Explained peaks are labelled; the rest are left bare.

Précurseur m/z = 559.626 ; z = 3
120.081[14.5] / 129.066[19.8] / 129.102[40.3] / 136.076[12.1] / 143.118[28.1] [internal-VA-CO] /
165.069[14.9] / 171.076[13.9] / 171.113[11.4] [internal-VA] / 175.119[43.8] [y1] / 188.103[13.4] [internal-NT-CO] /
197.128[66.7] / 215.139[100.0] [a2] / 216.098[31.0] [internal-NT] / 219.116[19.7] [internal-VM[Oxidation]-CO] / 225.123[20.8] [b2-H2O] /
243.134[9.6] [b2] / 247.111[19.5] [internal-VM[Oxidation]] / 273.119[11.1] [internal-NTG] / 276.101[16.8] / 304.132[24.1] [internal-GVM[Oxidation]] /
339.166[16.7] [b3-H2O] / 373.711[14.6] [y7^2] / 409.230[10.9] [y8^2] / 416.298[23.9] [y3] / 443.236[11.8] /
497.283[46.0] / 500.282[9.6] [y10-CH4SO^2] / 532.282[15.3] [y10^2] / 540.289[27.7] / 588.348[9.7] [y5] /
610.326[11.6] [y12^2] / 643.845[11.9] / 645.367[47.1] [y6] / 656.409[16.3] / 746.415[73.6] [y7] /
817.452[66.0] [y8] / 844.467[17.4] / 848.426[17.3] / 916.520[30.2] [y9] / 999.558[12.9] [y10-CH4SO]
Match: EINTGVM[Oxidation]VATGGDLKR
Reliability: near certain
Mods: oxidation on M7; Elemental formula: C69H121N21O25S; Monoisotopic mass: 1675.8563 Da; Intensity explained: 66%; Protein's organism: Aliivibrio salmonicida; Neutral mass: 1675.856 Da

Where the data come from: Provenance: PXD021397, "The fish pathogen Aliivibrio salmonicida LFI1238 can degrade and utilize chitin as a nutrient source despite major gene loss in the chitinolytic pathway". Origin (species): Aliivibrio salmonicida LFI1238. Sample details: strain: LFI1238; medium: minimal medium with 1% beta-chitin as sole carbon source; time: mid-exponential phase. Proteolysis was carried out with trypsin. Fragment spectra were generated by HCD and measured on Q Exactive.